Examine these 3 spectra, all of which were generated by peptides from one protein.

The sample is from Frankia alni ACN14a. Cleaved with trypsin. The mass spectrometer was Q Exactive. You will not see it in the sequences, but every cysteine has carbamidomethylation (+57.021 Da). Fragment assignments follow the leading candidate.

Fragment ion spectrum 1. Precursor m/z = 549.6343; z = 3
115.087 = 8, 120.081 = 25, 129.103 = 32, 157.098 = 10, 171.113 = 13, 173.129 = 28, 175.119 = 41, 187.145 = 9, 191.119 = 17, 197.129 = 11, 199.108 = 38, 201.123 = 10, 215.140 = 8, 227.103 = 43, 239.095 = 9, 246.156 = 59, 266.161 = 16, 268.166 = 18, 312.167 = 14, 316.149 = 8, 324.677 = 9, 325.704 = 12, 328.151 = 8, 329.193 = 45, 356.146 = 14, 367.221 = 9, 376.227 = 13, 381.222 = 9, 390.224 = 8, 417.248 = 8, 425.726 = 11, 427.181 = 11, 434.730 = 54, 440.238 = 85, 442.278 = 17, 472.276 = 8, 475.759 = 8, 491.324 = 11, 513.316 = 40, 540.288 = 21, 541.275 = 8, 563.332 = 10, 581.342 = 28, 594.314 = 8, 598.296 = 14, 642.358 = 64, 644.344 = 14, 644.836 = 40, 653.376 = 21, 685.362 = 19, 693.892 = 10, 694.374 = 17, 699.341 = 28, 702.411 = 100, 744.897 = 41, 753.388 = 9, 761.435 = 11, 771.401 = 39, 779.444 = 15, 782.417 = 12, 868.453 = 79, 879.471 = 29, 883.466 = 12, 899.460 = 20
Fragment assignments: 868.45 -> y8+; 642.36 -> y6+; 434.73 -> y8++; 329.19 -> y3+; 175.12 -> y1+; 513.32 -> y5+; 771.40 -> y7+; 581.34 -> b5+; 268.17 -> int(LPG); 442.28 -> y4+; 266.16 -> b2+; 779.44 -> b7+; 356.15 -> int(PEE); 312.17 -> y3-NH3+; 425.73 -> y8-H2O++; 427.18 -> int(PEEA); 761.44 -> b7-H2O+; 563.33 -> b5-H2O+; 753.39 -> y7-H2O+; 381.22 -> b7-H2O++; 390.22 -> b7++; 328.15 -> int(TPE)
Peptide call: HKTTLPTPEEALPGR
Confidence: near certain
Other possibilities: none found

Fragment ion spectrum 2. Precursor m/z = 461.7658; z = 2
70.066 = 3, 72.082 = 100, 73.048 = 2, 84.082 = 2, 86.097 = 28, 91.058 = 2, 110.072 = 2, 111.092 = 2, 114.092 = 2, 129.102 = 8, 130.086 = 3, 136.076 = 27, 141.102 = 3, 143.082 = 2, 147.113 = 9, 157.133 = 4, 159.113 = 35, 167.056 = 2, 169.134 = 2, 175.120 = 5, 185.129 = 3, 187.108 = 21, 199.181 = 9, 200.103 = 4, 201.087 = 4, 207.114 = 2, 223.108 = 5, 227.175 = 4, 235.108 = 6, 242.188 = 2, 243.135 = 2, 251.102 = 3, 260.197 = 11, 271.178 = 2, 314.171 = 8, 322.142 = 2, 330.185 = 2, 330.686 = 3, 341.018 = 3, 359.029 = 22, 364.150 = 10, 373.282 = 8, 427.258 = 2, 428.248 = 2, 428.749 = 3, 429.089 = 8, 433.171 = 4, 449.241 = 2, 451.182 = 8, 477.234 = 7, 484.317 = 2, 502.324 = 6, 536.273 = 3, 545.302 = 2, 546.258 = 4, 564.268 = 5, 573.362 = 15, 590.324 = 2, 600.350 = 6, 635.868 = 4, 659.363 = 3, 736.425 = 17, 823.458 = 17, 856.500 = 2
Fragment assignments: 72.08 -> imm(V); 159.11 -> a2+; 86.10 -> imm(L/I); 136.08 -> imm(Y); 187.11 -> b2+; 823.46 -> y7+; 736.43 -> y6+; 573.36 -> y5+; 260.20 -> y2+; 364.15 -> int(YAE); 147.11 -> y1+; 199.18 -> int(LL-CO); 129.10 -> y1-H2O+; 314.17 -> int(AEL); 373.28 -> y3+; 451.18 -> int(SYAE); 477.23 -> int(YAEL); 235.11 -> int(YA); 502.32 -> y4+; 223.11 -> int(SY-CO); 201.09 -> int(AE); 227.18 -> int(LL); 130.09 -> y1-NH3+; 251.10 -> int(SY); 243.14 -> int(EL); 207.11 -> int(YA-CO); 322.14 -> int(SYA); 484.32 -> y4-H2O+; 427.26 -> int(AELL); 84.08 -> imm(K-NH3); 242.19 -> y2-H2O+
Peptide call: VSYAELLK
Confidence: near certain
Other possibilities: none found

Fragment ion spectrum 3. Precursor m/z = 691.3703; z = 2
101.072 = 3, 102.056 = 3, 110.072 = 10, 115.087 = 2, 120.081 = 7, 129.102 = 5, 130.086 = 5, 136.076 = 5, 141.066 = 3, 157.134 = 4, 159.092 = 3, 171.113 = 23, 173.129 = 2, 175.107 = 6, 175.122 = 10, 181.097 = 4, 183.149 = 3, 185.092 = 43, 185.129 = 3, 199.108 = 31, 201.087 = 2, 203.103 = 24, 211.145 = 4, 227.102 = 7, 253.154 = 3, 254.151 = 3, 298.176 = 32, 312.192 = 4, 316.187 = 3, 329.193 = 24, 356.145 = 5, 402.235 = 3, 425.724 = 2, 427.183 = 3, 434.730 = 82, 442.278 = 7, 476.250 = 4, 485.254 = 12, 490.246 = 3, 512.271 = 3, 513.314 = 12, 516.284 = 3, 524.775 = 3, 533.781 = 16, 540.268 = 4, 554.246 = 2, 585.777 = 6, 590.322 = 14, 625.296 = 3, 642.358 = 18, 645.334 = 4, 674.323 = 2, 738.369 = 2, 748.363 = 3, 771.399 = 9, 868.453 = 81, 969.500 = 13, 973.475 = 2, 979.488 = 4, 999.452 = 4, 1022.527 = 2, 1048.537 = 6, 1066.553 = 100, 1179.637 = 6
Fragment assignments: 1066.55 -> y10+; 434.73 -> y8++; 868.45 -> y8+; 185.09 -> b2-H2O+; 298.18 -> b3-H2O+; 199.11 -> int(PT); 203.10 -> b2+; 329.19 -> y3+; 171.11 -> int(PT-CO); 642.36 -> y6+; 533.78 -> y10++; 590.32 -> y11++; 969.50 -> y9+; 513.31 -> y5+; 485.25 -> y9++; 771.40 -> y7+; 227.10 -> int(PE); 442.28 -> y4+; 175.11 -> a2+; 1179.64 -> y11+; 1048.54 -> y10-H2O+; 356.15 -> int(PEE); 157.13 -> int(AL-CO); 181.10 -> int(PT-H2O); 211.15 -> int(LP); 312.19 -> int(TLP); 476.25 -> y9-H2O++; 540.27 -> int(PEEAL); 524.78 -> y10-H2O++; 427.18 -> int(PEEA); 102.06 -> imm(E); 316.19 -> b3+; 183.15 -> int(LP-CO); 185.13 -> int(AL); 425.72 -> y8-H2O++; 201.09 -> int(EA); 554.25 -> int(PTPEE)
Peptide call: TTLPTPEEALPGR
Confidence: near certain
Other possibilities: none found

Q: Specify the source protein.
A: Peptide methionine sulfoxide reductase MsrA (msrA, Q0RCK0).

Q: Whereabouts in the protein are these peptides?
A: HKTTLPTPEEALPGR (9-23), TTLPTPEEALPGR (11-23), VSYAELLK (112-119).

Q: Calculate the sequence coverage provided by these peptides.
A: Coverage = 23/233 residues = 10%.